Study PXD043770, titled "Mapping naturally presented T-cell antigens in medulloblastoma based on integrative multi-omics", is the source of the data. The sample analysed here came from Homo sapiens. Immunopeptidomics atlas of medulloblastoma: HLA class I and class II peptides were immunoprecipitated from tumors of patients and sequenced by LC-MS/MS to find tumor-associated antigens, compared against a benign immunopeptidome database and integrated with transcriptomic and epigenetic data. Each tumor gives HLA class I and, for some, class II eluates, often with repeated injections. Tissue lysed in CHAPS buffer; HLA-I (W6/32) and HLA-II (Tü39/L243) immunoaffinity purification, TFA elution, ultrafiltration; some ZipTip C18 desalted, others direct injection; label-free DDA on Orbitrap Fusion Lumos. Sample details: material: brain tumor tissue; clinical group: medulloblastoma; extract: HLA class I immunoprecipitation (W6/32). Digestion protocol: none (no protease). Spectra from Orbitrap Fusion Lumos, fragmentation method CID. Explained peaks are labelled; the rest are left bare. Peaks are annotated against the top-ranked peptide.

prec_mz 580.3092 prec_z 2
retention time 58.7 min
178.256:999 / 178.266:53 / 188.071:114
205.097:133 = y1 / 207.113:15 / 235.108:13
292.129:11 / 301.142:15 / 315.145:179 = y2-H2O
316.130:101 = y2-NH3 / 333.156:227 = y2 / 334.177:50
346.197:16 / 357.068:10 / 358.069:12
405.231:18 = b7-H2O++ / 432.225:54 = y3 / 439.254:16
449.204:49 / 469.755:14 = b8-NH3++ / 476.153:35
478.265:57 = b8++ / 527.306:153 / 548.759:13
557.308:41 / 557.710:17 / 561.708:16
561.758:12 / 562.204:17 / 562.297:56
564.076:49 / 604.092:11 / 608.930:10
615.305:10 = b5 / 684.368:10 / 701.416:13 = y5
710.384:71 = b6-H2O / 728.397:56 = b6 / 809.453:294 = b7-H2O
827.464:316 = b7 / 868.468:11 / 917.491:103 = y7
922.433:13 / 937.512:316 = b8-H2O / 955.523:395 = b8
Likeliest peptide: EISERIVQW (near certain)
Calculated monoisotopic mass: 1158.6033 Da | Bonds covered: 6 of 8 | Protein match: Lysine-specific demethylase 3A (KDM3A, Q9Y4C1) | Location: 103-111 | Protein's organism: Homo sapiens | Neutral mass: 1158.604 Da | Order not fixed by the main ion series: E1-I2, S3-E4